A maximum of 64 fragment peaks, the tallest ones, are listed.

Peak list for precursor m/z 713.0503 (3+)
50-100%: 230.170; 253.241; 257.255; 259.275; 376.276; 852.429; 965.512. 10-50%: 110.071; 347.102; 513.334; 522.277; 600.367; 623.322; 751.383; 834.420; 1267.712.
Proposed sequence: (tmt)-YETQTLLC(cam)ADISHK(tmt) (99%)
Elemental formula: C88[13C]8H155N21[15N]2O29S; Theoretical neutral mass: 2136.1291 Da; Precursor error: -0.0 ppm; Explained intensity: 69%; Neutral mass: 2136.129 Da
Interpreted peaks:
y1: 376.276
y2: 513.334
y3: 600.367
b2: 522.277
b3: 623.322
b4: 751.383
b5: 852.429
b6: 965.512
y9-H2O: 1267.712
b5-H2O: 834.420
internal C(cam)AD: 347.102
imm(H): 110.071
tag ion: 230.170

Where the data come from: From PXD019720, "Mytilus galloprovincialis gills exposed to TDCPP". The analysed material came from Mytilus galloprovincialis. Proteins were proteolysed with trypsin. These spectra were measured on LTQ Orbitrap Elite.